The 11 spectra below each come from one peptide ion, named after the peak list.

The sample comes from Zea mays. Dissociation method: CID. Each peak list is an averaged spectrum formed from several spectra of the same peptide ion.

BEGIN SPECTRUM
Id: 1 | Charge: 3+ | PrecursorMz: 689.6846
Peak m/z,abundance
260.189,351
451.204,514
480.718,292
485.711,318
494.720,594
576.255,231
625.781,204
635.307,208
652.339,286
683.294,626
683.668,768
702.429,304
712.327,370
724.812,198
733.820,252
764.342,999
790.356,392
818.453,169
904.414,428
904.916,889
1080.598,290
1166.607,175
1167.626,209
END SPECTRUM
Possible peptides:
1. RETTFEHSYVDTLLDIK: confident, 99%
Peak labels: 260.189 (y2), 451.204 (b7²⁺), 485.711 (b8-H2O²⁺), 494.720 (b8²⁺), 576.255 (b9²⁺), 625.781 (b10²⁺), 635.307 (b5), 652.339 (y11²⁺), 683.294 (b11²⁺), 683.668 (parent-H2O³⁺), 702.429 (y6), 724.812 (b12-H2O²⁺), 733.820 (b12²⁺), 764.342 (b6), 790.356 (b13²⁺), 904.414 (b15²⁺), 904.916 (b15²⁺ iso1), 1166.607 (y10), 1167.626 (y10 iso1)

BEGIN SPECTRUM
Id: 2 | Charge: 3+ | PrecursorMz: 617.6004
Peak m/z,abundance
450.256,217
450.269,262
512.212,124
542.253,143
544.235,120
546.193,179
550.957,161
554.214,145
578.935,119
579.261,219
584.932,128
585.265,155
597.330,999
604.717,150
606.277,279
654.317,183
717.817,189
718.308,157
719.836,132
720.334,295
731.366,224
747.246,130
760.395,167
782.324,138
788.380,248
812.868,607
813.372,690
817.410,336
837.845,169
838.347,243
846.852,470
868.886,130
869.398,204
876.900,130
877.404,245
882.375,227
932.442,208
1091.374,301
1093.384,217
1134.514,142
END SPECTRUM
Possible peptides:
1. SAEEHYSDDGYFGFVK: confident, 99%
Peak labels: 450.269 (y4), 546.193 (b10²⁺), 554.214 (b5), 597.330 (y5), 717.817 (y12²⁺), 718.308 (y12²⁺ iso1), 760.395 (y6), 782.324 (y13²⁺), 817.410 (y7), 837.845 (y14-H2O²⁺), 838.347 (y14-NH3²⁺), 846.852 (y14²⁺), 882.375 (y15²⁺), 932.442 (y8), 1091.374 (b10), 1134.514 (y10)

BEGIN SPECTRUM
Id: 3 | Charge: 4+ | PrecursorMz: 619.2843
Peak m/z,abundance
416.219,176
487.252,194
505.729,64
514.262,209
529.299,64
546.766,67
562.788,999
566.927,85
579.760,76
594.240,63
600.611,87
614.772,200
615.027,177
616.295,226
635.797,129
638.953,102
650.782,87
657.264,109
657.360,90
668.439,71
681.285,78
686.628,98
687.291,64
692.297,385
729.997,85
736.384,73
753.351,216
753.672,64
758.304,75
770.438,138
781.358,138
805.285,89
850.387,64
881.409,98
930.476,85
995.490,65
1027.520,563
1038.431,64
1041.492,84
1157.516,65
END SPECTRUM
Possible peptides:
1. QSALC[+57.0215]DTHYQIFEQHEAPGSR: confident, 99%
Peak labels: 416.219 (y4), 487.252 (y5), 505.729 (y9²⁺), 566.927 (y14³⁺), 594.240 (b10-NH3²⁺), 600.611 (y15³⁺), 614.772 (parent-H2O⁴⁺), 615.027 (parent-NH3⁴⁺), 616.295 (y6), 635.797 (y11²⁺), 638.953 (y16³⁺), 650.782 (b11-NH3²⁺), 657.264 (b6-H2O), 692.297 (y17³⁺), 729.997 (y18³⁺), 753.351 (y7), 753.672 (y19³⁺), 758.304 (b7-H2O), 781.358 (y13²⁺), 881.409 (y8), 1157.516 (y10)

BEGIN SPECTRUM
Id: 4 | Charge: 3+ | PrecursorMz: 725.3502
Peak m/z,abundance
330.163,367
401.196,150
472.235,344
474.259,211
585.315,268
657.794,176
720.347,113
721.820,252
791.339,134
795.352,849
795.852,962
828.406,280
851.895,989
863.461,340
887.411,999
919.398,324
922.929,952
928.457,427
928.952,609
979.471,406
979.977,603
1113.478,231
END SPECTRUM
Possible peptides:
1. SELAALFESLGHGASDDEVAR: confident, 99%
Peak labels: 330.163 (b3), 401.196 (b4), 472.235 (b5), 474.259 (y4), 585.315 (b6), 721.820 (y14²⁺), 791.339 (y7), 795.352 (y15²⁺), 795.852 (y15²⁺ iso1), 851.895 (y16²⁺), 887.411 (y17²⁺), 919.398 (y9), 922.929 (y18²⁺), 979.471 (y19²⁺), 979.977 (y19²⁺ iso1), 1113.478 (y11)

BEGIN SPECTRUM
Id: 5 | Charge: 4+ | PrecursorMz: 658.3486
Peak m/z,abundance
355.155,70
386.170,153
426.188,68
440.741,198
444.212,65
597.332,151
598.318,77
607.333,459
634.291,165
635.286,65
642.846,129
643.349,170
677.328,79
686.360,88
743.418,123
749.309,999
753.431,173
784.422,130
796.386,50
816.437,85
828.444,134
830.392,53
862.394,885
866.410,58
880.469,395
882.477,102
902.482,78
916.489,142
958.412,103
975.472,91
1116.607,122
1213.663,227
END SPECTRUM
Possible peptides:
1. RNDTFDLLGNSLAPSIYGHLWIK: fairly confident, 90%
Peak labels: 386.170 (b3), 598.318 (y10-H2O²⁺), 607.333 (y10²⁺), 634.291 (b5), 635.286 (b5 iso1), 642.846 (y11²⁺), 643.349 (y11²⁺ iso1), 749.309 (b6), 753.431 (y6), 828.444 (y15²⁺), 862.394 (b7), 916.489 (y7), 975.472 (b8), 1116.607 (y9), 1213.663 (y10)

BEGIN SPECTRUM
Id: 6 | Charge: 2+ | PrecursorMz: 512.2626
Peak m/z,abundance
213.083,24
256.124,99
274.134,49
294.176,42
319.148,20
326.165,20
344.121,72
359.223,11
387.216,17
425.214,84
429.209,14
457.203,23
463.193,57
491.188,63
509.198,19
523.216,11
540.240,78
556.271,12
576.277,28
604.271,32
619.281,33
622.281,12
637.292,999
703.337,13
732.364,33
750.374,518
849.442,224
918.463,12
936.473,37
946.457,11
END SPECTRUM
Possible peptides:
1. SSVLPDMFK: confident, 99%
Peak labels: 213.083 (internal PD), 256.124 (b3-H2O), 274.134 (b3), 294.176 (y2), 319.148 (y5²⁺), 326.165 (internal LPD), 344.121 (internal PDM), 359.223 (a4), 387.216 (b4), 425.214 (y3), 457.203 (internal LPDM), 491.188 (internal PDMF), 523.216 (y4-NH3), 540.240 (y4), 619.281 (y5-H2O), 637.292 (y5), 732.364 (y6-H2O), 750.374 (y6), 849.442 (y7), 918.463 (y8-H2O), 936.473 (y8)

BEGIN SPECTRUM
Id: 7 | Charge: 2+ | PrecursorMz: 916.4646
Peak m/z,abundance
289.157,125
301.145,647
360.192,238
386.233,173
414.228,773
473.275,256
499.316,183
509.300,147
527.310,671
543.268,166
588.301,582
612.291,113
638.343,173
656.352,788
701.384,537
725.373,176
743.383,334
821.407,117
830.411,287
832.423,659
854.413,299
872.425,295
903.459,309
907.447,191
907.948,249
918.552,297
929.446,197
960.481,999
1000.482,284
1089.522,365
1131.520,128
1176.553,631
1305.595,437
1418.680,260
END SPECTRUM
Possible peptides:
1. TAQILESEGAMLDLANR: confident, 99%
Peak labels: 289.157 (y2), 301.145 (b3), 360.192 (y3), 386.233 (a4), 414.228 (b4), 473.275 (y4), 499.316 (a5), 509.300 (b5-H2O), 527.310 (b5), 588.301 (y5), 638.343 (b6-H2O), 656.352 (b6), 701.384 (y6), 725.373 (b7-H2O), 743.383 (b7), 821.407 (y15-H2O²⁺), 830.411 (y15²⁺), 832.423 (y7), 854.413 (b8-H2O), 872.425 (b8), 903.459 (y8), 907.447 (parent-H2O²⁺), 907.948 (parent-H2O²⁺ iso1), 929.446 (b9), 960.481 (y9), 1000.482 (b10), 1089.522 (y10), 1131.520 (b11), 1176.553 (y11), 1305.595 (y12), 1418.680 (y13)

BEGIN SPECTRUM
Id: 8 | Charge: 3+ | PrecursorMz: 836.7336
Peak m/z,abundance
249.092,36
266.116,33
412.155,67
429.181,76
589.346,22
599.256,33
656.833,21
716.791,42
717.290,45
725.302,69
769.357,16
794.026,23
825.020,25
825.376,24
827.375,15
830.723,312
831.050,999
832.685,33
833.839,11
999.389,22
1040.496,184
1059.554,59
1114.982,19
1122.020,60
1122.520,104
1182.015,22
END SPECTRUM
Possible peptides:
1. QHYPEAGWVEHDPMEIIETVK: fairly confident, 90%
Peak labels: 249.092 (b2-NH3), 266.116 (b2), 412.155 (b3-NH3), 429.181 (b3), 589.346 (y5), 599.256 (b10²⁺), 716.791 (b12-NH3²⁺), 717.290 (b12-NH3²⁺ iso1), 725.302 (b12²⁺), 794.026 (y20³⁺), 830.723 (parent-H2O³⁺), 831.050 (parent-NH3³⁺), 1040.496 (y18²⁺), 1059.554 (y9), 1122.020 (y19²⁺), 1122.520 (y19²⁺ iso1), 1182.015 (y20-NH3²⁺)

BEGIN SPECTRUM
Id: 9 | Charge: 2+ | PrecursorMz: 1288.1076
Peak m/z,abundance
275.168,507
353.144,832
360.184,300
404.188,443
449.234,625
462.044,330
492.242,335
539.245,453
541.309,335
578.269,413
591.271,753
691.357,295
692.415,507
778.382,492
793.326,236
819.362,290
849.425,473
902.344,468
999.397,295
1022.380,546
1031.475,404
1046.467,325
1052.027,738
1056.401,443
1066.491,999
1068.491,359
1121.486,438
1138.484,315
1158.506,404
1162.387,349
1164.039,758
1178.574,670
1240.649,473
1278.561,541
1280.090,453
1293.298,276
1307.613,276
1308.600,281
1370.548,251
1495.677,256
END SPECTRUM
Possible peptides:
1. SYTSVAN[+0.9840]GMSGVLELSEASIESSGAK: fairly confident, 90%
Peak labels: 275.168 (y3), 449.234 (y5), 578.269 (y6), 591.271 (b6-H2O), 691.357 (y7), 778.382 (y8), 849.425 (y9), 999.397 (b10), 1056.401 (b11), 1178.574 (y12), 1307.613 (y13), 1308.600 (y13 iso1)

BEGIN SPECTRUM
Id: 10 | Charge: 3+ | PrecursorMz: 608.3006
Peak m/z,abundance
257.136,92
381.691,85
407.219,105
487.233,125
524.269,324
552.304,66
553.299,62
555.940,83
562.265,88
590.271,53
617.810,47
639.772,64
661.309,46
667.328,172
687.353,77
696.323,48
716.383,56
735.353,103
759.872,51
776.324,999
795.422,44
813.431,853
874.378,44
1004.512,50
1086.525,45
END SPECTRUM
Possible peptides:
1. TGFFHADPHPGNLAVDK: fairly confident, 90%
Peak labels: 407.219 (y8²⁺), 524.269 (y10²⁺), 552.304 (internal PGNLAV), 562.265 (a5), 590.271 (b5), 639.772 (b12²⁺), 661.309 (b6), 696.323 (b13²⁺), 716.383 (y7), 776.324 (b7), 795.422 (y8-H2O), 813.431 (y8)

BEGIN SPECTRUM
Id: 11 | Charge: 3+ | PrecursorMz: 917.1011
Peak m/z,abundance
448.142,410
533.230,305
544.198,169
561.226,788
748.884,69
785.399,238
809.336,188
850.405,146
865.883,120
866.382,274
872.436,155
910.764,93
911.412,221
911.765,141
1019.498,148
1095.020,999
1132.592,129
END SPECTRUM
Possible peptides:
1. SDMNIPEDVHDNHILFSPESPLSR: fairly confident, 90%
Peak labels: 448.142 (b4), 533.230 (a5), 544.198 (b5-NH3), 561.226 (b5), 748.884 (y13²⁺), 785.399 (y7), 809.336 (b14²⁺), 865.883 (b15²⁺), 872.436 (y8), 911.412 (parent-NH3³⁺), 1019.498 (y9), 1095.020 (y19²⁺), 1132.592 (y10)